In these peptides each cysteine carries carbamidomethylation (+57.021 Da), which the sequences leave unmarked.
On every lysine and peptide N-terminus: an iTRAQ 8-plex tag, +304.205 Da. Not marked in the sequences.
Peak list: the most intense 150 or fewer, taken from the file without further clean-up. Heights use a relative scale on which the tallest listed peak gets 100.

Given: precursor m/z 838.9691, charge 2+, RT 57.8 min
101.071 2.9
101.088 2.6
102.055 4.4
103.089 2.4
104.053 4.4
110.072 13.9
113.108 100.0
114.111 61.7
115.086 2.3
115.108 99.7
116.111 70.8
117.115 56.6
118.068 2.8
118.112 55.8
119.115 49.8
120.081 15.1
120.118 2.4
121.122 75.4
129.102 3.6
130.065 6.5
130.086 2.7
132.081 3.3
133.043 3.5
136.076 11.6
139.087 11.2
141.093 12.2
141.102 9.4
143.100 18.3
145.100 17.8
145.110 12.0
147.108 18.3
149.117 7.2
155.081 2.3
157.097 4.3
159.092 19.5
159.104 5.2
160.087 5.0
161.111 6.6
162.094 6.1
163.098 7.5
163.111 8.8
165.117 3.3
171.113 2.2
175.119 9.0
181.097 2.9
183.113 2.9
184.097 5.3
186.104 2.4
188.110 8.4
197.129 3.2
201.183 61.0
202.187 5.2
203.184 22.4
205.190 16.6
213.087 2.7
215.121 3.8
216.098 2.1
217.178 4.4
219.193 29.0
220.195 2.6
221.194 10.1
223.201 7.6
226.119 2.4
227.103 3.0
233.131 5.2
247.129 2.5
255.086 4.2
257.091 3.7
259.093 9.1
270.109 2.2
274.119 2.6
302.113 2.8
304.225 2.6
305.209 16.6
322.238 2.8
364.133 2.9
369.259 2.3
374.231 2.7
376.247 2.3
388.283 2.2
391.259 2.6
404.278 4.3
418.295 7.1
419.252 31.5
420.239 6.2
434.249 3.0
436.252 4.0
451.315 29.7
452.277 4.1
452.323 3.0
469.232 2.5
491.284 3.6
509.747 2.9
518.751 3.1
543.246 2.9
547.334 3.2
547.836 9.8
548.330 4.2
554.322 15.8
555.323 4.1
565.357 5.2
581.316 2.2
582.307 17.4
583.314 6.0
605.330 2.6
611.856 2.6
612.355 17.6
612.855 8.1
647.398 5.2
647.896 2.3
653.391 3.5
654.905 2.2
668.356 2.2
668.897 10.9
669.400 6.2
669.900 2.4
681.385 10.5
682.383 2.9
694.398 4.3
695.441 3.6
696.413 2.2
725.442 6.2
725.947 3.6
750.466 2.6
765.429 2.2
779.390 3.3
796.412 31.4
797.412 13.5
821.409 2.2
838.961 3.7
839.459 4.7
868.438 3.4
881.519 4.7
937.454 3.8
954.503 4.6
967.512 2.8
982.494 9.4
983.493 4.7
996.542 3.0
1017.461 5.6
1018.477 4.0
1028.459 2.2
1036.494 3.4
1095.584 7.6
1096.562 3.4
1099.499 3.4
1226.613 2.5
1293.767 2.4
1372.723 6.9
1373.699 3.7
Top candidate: NYVDWIMK (99%)
Error: +1.1 ppm | Bond coverage: 7 of 7 | Precursor neutral mass: 1675.924 Da
Explained peaks: {"104.053": "imm. M", "113.108": "reporter ion", "114.111": "reporter ion", "115.108": "reporter ion", "116.111": "reporter ion", "117.115": "reporter ion", "118.112": "reporter ion", "119.115": "reporter ion", "120.118": "reporter ion", "121.122": "reporter ion", "136.076": "imm. Y", "159.092": "imm. W", "305.209": "whole tag", "391.259": "a1", "419.252": "b1", "451.315": "y1", "452.323": "y1 iso1", "554.322": "a2", "555.323": "a2 iso1", "582.307": "b2", "583.314": "b2 iso1", "653.391": "a3", "681.385": "b3", "682.383": "b3 iso1", "695.441": "y3", "779.390": "b4-NH3", "796.412": "b4", "797.412": "b4 iso1", "838.961": "precursor^2+", "839.459": "precursor^2+ iso1", "881.519": "y4", "982.494": "b5", "983.493": "b5 iso1", "996.542": "y5", "1095.584": "b6", "1226.613": "b7"}

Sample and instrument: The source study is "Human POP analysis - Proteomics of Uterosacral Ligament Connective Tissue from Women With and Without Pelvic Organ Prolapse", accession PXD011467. The sample derives from Homo sapiens. The study looks for proteins that differ in uterosacral ligament connective tissue between women with pelvic organ prolapse and control women. Tissue from four prolapse patients and four controls was labelled with iTRAQ, and the labelled samples were pooled and analysed together; candidates were checked by western blot. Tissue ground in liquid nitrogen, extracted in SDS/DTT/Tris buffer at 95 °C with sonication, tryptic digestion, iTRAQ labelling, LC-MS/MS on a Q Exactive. Protease: trypsin. Spectra from Q Exactive.